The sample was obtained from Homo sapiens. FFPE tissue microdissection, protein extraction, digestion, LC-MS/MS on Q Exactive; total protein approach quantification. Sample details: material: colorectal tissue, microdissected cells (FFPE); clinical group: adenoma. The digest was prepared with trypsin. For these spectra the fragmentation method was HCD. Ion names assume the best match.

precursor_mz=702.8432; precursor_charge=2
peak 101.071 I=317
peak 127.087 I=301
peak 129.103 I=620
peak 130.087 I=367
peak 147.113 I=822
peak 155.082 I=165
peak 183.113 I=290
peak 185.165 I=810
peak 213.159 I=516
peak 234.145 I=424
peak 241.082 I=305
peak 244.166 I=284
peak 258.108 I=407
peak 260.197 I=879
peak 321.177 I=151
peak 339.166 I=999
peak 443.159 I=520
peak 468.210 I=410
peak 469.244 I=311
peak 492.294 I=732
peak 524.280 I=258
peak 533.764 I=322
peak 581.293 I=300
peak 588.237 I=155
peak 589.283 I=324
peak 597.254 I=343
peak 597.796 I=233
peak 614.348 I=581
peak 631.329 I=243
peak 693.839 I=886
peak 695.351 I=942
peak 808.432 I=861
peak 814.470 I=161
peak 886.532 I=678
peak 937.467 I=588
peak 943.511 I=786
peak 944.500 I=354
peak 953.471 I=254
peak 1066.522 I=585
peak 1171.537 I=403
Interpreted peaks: 147.113 = y1; 234.145 = y2; 321.177 = y3; 695.351 = y6; 808.432 = y7; 937.467 = y8; 469.244 = y8²⁺; 1066.522 = y9; 533.764 = y9²⁺; 597.796 = y10²⁺; 339.166 = b3; 468.210 = b4; 597.254 = b5; 953.471 = b8; 1171.537 = b10; 129.103 = y1-H2O; 130.087 = y1-NH3; 589.283 = y10-NH3²⁺; 183.113 = a2; 693.839 = precursor-H2O²⁺; 258.108 = int QE; 101.071 = Imm-Q
Candidate sequences:
  (pyro)-QVQEEISRMSSK (confidence 99%)
Elemental formula: C57H97N17O22S
Calculated mass: 1403.6715 Da
Precursor mass error: +0.3 ppm
Protein: Nucleoporin p58/p45 (NUP58, Q9BVL2)
Organism: Homo sapiens
Precursor neutral mass: 1403.672 Da